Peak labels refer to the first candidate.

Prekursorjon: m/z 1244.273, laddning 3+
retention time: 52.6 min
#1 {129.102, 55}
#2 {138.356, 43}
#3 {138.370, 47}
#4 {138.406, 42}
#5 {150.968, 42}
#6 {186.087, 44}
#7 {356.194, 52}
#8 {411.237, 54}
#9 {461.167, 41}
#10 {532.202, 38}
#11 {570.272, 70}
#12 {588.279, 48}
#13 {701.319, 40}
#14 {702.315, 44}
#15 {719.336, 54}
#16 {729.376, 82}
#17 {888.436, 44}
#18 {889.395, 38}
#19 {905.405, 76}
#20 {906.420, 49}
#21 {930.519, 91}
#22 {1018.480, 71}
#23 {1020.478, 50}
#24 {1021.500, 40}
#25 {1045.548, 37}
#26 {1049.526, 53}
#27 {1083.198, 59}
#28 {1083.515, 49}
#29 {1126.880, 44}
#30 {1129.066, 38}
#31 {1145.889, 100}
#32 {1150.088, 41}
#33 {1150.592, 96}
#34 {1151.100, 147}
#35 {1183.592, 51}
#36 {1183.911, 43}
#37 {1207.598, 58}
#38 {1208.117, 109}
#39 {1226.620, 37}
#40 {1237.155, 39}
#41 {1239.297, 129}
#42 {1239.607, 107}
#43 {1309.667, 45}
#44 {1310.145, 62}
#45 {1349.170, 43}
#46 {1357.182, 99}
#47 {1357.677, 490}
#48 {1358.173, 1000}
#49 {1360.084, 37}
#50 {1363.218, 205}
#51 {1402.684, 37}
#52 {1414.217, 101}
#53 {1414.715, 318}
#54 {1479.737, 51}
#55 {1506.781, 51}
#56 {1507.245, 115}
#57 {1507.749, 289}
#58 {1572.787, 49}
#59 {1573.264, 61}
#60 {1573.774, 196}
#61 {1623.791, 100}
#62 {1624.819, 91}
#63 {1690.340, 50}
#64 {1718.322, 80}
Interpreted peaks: b3 at 186.087 | b5 at 356.194 | b7-H2O at 570.272 | b7 at 588.279 | b8-H2O at 701.319 | b8 at 719.336 | b9 at 905.405 | y9 at 930.519 | b10 at 1018.480 | y10 at 1045.548 | y20²⁺ at 1150.088 | y20²⁺ 13C at 1150.592 | y20²⁺ 13C2 at 1151.100 | y21²⁺ at 1207.598 | y24²⁺ at 1357.182
Proposed peptides: {"GGALGMTMWLPSDDKMHQLRSEMLDQLVVAMGGR": 0.90}
Modified residues: none
Molecular formula: C158H260N46O48S5
Calculated mass: 3729.7922 Da
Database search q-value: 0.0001
Protein match: ATP-dependent zinc metalloprotease FtsH (ftsH, B2UMY1)
Position in protein: 581-614
Organism: Akkermansia muciniphila
Precursor neutral mass: 3729.797 Da
Stretches of unproven order: G1-A3, L4-G5, M6-T7, P11-D13, K15-L24, Q26-R34

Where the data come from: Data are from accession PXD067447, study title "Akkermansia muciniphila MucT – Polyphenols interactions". The sample under study is from Akkermansia muciniphila ATCC BAA-835. Recorded for this sample: strain: MucT (ATCC BAA-835); material: cells; medium: basal medium; treatment: vehicle control; time: 12 h. Digestion: trypsin. Data were collected with HCD fragmentation on Orbitrap Exploris 480.